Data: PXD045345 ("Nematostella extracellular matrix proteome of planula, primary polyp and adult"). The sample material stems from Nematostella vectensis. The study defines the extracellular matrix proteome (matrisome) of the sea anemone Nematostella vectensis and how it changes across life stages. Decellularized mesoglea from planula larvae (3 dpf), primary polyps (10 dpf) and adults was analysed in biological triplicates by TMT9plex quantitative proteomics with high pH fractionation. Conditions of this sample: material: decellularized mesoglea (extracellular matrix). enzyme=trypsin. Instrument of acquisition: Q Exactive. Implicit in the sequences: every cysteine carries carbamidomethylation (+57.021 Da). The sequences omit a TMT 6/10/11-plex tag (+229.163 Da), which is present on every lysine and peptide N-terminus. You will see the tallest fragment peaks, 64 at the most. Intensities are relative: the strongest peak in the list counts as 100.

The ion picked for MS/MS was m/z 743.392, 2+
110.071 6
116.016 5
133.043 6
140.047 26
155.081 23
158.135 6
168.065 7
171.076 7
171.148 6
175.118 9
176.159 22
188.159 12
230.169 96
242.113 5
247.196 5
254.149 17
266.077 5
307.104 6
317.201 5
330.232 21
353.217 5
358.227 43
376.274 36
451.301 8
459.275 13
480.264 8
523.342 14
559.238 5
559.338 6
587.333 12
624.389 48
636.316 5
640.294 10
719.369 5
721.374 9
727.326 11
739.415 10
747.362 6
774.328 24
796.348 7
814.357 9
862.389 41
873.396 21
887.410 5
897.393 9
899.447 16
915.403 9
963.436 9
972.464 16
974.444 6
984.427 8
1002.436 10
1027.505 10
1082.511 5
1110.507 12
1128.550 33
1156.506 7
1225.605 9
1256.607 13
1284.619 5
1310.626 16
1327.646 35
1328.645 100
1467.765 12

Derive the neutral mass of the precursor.
1484.769 Da, the result of (m/z minus 1.00728) times 2.

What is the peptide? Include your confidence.
QTQCDTFK
ID confidence: almost certain, 99%
Lower-ranked matches: n/a

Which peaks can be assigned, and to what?
376.274: y1; 523.342: y2; 624.389: y3; 739.415: y4; 899.447: y5; 1027.505: y6; 1128.550: y7; 358.227: b1; 459.275: b2; 587.333: b3; 747.362: b4; 862.389: b5; 963.436: b6; 1110.507: b7; 330.232: a1; 559.338: a3; 719.369: a4; 1082.511: a7; 133.043: immonium C(cam); 230.169: cleaved tag